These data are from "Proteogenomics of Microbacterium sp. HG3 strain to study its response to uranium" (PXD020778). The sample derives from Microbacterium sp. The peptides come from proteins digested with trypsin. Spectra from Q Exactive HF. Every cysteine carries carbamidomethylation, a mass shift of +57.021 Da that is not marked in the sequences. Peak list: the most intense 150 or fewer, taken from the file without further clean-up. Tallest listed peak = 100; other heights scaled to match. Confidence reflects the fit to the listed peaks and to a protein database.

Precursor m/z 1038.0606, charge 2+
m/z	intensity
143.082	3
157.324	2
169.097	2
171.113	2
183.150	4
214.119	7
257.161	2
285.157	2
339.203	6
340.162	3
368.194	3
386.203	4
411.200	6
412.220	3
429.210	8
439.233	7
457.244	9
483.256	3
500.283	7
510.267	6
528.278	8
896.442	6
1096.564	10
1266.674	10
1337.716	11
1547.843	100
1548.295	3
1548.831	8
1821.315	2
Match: AAAASGVPIAGLTVSEATIYGR
How sure: probable
Modified residues: none; Elemental formula: C91H151N25O30; Bonds covered: 9 of 21; Neutral mass: 2074.107 Da
Ions assigned: {"896.442": "y8", "1096.564": "y10 +TV", "1266.674": "y12 +GL", "1337.716": "y13 +A", "1547.843": "y15 +PI", "143.082": "b2 +AA", "214.119": "b3 +A", "285.157": "b4 +A", "429.210": "b6 +SG", "528.278": "b7 +V", "411.200": "b6-H2O", "510.267": "b7-H2O", "257.161": "a4", "500.283": "a7", "171.113": "int. GL", "339.203": "int. PIAG"}